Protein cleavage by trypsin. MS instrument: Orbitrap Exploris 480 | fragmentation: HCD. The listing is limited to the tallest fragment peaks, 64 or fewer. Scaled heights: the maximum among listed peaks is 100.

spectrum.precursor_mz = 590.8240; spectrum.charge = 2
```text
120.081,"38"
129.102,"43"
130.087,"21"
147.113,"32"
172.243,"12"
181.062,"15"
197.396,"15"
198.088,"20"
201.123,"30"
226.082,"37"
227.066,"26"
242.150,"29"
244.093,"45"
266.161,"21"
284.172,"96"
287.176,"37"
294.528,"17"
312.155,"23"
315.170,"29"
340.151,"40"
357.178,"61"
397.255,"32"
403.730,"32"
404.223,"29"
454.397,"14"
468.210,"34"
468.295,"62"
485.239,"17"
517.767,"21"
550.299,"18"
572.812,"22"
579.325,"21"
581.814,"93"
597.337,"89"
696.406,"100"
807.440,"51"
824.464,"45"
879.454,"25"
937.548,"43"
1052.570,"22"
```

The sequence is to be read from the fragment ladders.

The neutral mass of the precursor (m/z 590.8240, 2+) is 1179.633 Da.

y ladder as read from the C-terminus, with water plus a proton (19.018) as the base:
y1 147.113: +128.095 = K
y2 284.172: +137.059 = H
y3 397.255: +113.083 = L/I
y4 468.295: +71.040 = A
y5 597.337: +129.042 = E
y6 696.406: +99.069 = V
y7 824.464: +128.058 = Q
y8 937.548: +113.084 = L/I
y9 1052.570: +115.022 = D
Gap from the last y ion to MH+: 128.07 = Q

From a start of one proton (1.007), the b ions read from the N-terminal end:
b2 244.093: +243.086 = a gap that could be D + Q, or E + N, or G + W
b3 357.178: +113.085 = L/I
b4 485.239: +128.061 = Q

The matching sequence is QDLQVEALHK, which has a calculated mass of 1179.625 Da. Telling L from I takes more than these masses.

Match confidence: good
Peak annotations: y(1)-H2O (129.10), y(1)-NH3 (130.09), y(1) (147.11), b(2)-H2O (226.08), b(2)-NH3 (227.07), int LQ (242.15), b(2) (244.09), y(2)-H2O (266.16), y(2) (284.17), b(3)-NH3 (340.15), b(3) (357.18), y(3) (397.26), y(7)-H2O++ (403.73), y(7)-NH3++ (404.22), b(4)-NH3 (468.21), y(4) (468.30), b(4) (485.24), b(9)++ (517.77), y(5)-H2O (579.33), p-H2O++ (581.81), y(5) (597.34), y(6) (696.41), y(7)-NH3 (807.44), y(7) (824.46), b(8)-H2O (879.45), y(8) (937.55), y(9) (1052.57)